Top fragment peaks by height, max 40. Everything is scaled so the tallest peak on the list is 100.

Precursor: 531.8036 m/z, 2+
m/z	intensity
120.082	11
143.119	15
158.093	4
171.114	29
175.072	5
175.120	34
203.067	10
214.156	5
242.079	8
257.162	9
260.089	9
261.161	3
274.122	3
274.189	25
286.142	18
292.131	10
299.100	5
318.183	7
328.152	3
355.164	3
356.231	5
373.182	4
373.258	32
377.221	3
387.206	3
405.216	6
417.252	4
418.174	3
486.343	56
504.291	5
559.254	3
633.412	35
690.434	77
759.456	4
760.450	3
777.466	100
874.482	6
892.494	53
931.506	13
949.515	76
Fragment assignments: imm F (120.082); a2 (143.119); y1-NH3 (158.093); b2 (171.114); internal DS-CO (175.072); y1 (175.120); internal DS (203.067); internal GDS-H2O (242.079); y2-NH3 (257.162); internal GDS (260.089); internal FL (261.161); internal SGF-H2O (274.122); y2 (274.189); b3 (286.142); internal SGF (292.131); internal GFL (318.183); b4-H2O (355.164); y3-NH3 (356.231); y3 (373.258); internal SGFL (405.216); internal GFLV (417.252); y4 (486.343); b6-H2O (559.254); y5 (633.412); y6 (690.434); y7-H2O (759.456); y7 (777.466); y8-H2O (874.482); y8 (892.494); y9-H2O (931.506); y9 (949.515)
Sequence: LGDSGFLVVR (99%)
Modified residues: none | Elemental formula: C48H79N13O14 | Monoisotopic mass: 1061.5869 Da | Error: +5.4 ppm | Bond coverage: 9 of 9 | Protein: Protein phosphatase PTC7 homolog (PPTC7, Q8NI37) | Residues: 156-165 | Organism: Homo sapiens | Neutral mass: 1061.593 Da | Stretches of unproven order: none

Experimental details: The sample under study is from Homo sapiens. The fragments were produced by HCD.